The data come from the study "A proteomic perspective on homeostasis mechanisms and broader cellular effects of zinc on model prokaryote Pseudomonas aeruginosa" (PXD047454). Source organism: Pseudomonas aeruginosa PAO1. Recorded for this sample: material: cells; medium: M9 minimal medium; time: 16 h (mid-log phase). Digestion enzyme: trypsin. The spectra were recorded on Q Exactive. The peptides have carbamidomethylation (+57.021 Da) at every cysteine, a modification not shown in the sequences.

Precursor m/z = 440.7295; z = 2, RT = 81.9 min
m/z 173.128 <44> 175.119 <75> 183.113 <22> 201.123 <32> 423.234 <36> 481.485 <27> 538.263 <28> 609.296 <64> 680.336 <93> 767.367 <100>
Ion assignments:
175.119,y1 +R
423.234,y3 +FT
538.263,y4 +D
609.296,y5 +A
680.336,y6 +A
767.367,y7 +S
201.123,b2 +LS
183.113,b2-H2O
173.128,a2
Best candidate: LSAADFTR
Conf.: 0.99
Calculated monoisotopic mass: 879.4450 Da; Cleavages seen: 6 of 7; Protein match: DUF4350 domain-containing protein (PA4321, Q9HW80); Organism: Pseudomonas aeruginosa; Neutral mass: 879.444 Da; Residues the ladder does not order: F6-T7